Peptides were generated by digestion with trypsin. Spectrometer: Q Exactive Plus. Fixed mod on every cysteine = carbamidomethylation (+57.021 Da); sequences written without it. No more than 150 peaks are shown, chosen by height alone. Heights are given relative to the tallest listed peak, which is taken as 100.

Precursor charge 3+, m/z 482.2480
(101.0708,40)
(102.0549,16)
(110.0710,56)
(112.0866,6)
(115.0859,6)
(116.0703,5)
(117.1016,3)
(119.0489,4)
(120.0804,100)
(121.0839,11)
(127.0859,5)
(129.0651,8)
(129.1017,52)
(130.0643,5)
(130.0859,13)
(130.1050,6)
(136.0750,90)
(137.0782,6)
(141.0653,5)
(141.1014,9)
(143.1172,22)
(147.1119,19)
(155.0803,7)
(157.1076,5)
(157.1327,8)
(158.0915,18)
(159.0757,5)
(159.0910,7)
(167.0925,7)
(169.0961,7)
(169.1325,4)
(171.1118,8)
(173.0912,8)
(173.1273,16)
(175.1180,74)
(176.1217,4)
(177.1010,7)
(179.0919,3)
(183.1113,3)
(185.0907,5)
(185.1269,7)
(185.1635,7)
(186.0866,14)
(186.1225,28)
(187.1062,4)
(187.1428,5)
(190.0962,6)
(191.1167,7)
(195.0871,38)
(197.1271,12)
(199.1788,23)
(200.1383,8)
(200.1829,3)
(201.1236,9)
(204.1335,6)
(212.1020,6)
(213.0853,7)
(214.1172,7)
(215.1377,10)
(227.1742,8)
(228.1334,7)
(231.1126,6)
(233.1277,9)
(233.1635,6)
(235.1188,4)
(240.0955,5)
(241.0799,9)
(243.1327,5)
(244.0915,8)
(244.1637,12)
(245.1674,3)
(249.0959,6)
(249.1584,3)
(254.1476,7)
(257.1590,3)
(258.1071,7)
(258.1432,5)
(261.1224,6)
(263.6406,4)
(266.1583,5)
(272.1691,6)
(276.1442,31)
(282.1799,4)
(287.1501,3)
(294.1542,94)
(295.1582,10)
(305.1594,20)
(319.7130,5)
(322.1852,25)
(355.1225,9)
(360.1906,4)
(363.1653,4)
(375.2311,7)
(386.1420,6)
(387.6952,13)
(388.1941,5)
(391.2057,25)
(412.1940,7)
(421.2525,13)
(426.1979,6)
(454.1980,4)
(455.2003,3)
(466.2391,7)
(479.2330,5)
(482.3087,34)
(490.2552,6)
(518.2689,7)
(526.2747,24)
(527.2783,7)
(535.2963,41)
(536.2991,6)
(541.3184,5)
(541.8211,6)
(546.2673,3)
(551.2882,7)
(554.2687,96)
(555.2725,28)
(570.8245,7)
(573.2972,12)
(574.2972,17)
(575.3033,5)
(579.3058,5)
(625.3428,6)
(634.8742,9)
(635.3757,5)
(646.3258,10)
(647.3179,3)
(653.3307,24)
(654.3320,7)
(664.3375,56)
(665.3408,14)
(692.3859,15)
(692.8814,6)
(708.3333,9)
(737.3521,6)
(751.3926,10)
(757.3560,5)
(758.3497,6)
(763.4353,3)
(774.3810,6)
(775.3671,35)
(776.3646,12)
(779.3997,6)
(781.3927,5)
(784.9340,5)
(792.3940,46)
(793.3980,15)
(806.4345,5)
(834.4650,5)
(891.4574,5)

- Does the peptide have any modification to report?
  No modifications to list.

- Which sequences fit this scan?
  1) HGVPYVQENVFR, almost certain

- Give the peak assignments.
  immonium Q: 101.0708
immonium E: 102.0549
immonium H: 110.0710
immonium R-NH3: 112.0866
immonium F: 120.0804
immonium F iso1: 121.0839
immonium Y: 136.0750
immonium Y iso1: 137.0782
y1-H2O: 157.1076
y1-NH3: 158.0915
a2: 167.0925
internal VP-CO: 169.1325
y1: 175.1180
y1 iso1: 176.1217
internal NV-CO: 186.1225
b2: 195.0871
internal VP: 197.1271
internal VQ-CO: 200.1383
internal NV: 214.1172
internal VQ: 228.1334
internal PY-CO: 233.1277
internal QE-H2O: 240.0955
internal EN: 244.0915
internal GVP: 254.1476
internal QE: 258.1071
internal PY: 261.1224
a3: 266.1583
b3-H2O: 276.1442
b3: 294.1542
b3 iso1: 295.1582
y2-NH3: 305.1594
y2: 322.1852
internal VPY: 360.1906
y6-H2O++: 387.6952
y6-H2O++ iso1: 388.1941
b4: 391.2057
y3: 421.2525
y4-NH3: 518.2689
a5: 526.2747
a5 iso1: 527.2783
y4: 535.2963
y4 iso1: 536.2991
b5: 554.2687
b5 iso1: 555.2725
a6: 625.3428
y5-H2O: 646.3258
b6: 653.3307
b6 iso1: 654.3320
y5: 664.3375
y5 iso1: 665.3408
y6-H2O: 774.3810
y6-NH3: 775.3671
y6-NH3 iso1: 776.3646
b7: 781.3927
y6: 792.3940
y6 iso1: 793.3980
y7: 891.4574

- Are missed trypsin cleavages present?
  None.